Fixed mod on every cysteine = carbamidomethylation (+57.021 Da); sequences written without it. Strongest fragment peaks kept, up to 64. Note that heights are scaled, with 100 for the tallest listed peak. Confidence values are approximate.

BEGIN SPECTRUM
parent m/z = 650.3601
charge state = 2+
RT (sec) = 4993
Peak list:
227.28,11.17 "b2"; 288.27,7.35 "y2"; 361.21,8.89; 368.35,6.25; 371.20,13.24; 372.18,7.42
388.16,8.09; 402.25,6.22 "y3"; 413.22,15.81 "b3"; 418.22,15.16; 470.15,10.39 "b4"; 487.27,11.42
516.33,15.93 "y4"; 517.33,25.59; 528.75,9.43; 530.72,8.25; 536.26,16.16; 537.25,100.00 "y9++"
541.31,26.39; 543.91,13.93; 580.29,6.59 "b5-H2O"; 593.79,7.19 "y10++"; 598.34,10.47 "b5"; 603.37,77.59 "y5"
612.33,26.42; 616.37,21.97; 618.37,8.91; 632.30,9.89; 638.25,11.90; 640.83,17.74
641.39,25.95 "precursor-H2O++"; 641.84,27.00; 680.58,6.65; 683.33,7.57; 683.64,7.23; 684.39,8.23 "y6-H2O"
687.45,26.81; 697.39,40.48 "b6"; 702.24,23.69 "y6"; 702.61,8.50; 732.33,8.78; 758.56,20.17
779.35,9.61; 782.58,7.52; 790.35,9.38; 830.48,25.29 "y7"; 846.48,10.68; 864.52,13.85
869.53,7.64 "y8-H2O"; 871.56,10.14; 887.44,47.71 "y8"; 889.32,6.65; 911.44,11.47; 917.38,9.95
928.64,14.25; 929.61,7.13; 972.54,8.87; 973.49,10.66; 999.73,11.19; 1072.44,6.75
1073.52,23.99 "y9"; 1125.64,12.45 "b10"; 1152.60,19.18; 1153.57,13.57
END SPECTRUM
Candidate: LLWGQVSNNIR
Certainty: near certain, 99%
Calculated monoisotopic mass: 1298.7095 Da; Bond coverage: 10 of 10; Organism: Prymnesium parvum; Order not shown by the fragments: none

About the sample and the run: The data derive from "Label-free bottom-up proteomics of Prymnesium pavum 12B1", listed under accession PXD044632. Sample organism: Prymnesium parvum. The sample: strain: 12B1; material: lyophilized cell pellet; extract: tryptic peptides (urea/SDS lysate). Digest: trypsin. Recorded with CID fragmentation (instrument: Orbitrap Fusion). Low-resolution MS/MS; allow 0.5 m/z on fragment masses.